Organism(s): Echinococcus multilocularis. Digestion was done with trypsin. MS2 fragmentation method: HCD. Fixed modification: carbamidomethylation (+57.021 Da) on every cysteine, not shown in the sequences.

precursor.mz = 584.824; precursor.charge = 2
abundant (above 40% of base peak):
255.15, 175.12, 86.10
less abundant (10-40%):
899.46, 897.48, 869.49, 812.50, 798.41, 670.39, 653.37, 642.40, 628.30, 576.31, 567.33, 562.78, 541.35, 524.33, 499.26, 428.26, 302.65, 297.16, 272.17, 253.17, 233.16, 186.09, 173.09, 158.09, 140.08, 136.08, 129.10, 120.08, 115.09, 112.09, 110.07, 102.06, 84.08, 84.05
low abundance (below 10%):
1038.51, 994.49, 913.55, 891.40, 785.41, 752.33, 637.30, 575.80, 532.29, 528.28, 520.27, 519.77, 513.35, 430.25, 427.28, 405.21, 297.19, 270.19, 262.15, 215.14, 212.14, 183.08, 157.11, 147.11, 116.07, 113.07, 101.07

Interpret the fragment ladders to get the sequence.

Precursor neutral mass is 1167.633 Da (m/z 584.824, charge state 2+).

The y ladder begins at 19.018 (water plus a proton) and is read from the C-terminus:
y1 175.12: +156.10 = R
y2 272.17: +97.05 = P
y 428.26: +156.09 = a gap (could be R, or G + V, in either order)
y 541.35: +113.09 = L/I
y 670.39: +129.04 = E
y 785.41: +115.02 = D
y 899.46: +114.05 = N
Intact peptide (MH+) less the final y ion: 269.18 = a gap (could be L/I + R, in either order)

b ladder, read from the N-terminal end, beginning with a proton (1.007):
b2 270.19: +269.18 = a gap (could be L/I + R, in either order)
b4 499.26: +229.07 = a gap (could be D + N, in either order)
b5 628.30: +129.04 = E
b7 798.41: +170.11 = a gap (could be A + V, or G + L/I, in either order)
b8 897.48: +99.07 = V
Step from the last b ion to MH+ less water: 253.15 = a gap (could be P + R, in either order)

b 798.41 plus y 428.26 differs from the neutral mass plus two protons by 57.02 = G

Result: {269.18}NDELGVPR, incomplete where a mass is shown. L stands for leucine or isoleucine, which have the same mass.

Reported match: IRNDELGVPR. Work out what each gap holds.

Gap 269.18 -> IR (269.185)
The whole peptide comes to 1167.636 Da, against 1167.633 measured.

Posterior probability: 0.99
Identified fragments: y1 175.12, y2 272.17, y4 428.26, y5 541.35, y6 670.39, y7 785.41, y8 899.46, b2 270.19, b4 499.26, b5 628.30, b7 798.41, b8 897.48, y1-H2O 157.11, y1-NH3 158.09, y2-NH3 255.15, y9-NH3(2+) 519.77, b2-NH3 253.17, a8 869.49, precursor-NH3(2+) 576.31, imm. E-H2O 84.05, imm. L/I 86.10, imm. E 102.06, imm. R-NH3 112.09
Likely interfering peptide: LFRDTMTER (2+), giving y3 405.21, b4 532.29, y5 637.30, y6 752.33